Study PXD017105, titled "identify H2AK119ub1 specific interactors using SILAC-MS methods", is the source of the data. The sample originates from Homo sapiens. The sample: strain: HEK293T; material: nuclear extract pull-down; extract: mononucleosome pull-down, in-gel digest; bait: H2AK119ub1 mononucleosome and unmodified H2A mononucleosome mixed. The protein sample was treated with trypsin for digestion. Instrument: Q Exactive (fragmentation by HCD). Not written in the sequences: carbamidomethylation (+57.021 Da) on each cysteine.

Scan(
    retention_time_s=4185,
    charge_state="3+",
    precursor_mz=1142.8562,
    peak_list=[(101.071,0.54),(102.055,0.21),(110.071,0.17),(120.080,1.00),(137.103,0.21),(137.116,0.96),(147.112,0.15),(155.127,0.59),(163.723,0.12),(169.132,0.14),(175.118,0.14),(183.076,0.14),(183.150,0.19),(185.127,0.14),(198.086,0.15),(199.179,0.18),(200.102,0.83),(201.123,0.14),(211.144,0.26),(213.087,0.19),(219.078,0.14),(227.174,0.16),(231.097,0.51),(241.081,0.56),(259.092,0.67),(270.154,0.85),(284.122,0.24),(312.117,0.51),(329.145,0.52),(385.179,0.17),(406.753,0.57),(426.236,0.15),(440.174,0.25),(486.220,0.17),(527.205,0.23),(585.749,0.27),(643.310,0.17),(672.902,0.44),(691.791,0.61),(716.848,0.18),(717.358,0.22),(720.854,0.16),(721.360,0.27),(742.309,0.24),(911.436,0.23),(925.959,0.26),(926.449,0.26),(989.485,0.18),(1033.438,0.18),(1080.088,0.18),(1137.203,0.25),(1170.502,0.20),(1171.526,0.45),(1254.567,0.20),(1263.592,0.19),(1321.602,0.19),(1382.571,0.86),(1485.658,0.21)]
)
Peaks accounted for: 101.071: imm(Q); 102.055: a1; 110.071: imm(H); 120.080: imm(F); 137.116: y1-H2O; 155.127: y1; 185.127: LA internal; 200.102: AQ internal; 201.123: SL internal; 213.087: PD internal; 231.097: a2; 241.081: b2-H2O; 259.092: b2; 270.154: y2; 312.117: b3-H2O; 329.145: y6-NH3^2; 385.179: y3; 440.174: b4-H2O; 486.220: y4; 527.205: b5-H2O; 585.749: y10^2; 691.791: y12^2; 742.309: y13^2; 1033.438: y9; 1137.203: parent-NH3^3; 1170.502: y10; 1254.567: y22-NH3^2; 1382.571: y12
Best hit: EEAQSLEDLAGFK(+8)ELFQTPDHTEESTTDDK(+8)
Reliability: 0.90
Modified residues: a heavy SILAC label on K13 and a heavy SILAC label on K30 | Calculated mass: 3425.5605 Da | Explained intensity: 65% | Species: Homo sapiens | Measured neutral mass: 3425.547 Da | Order taken from the database: A3-Q17, P19-D20, T22-T26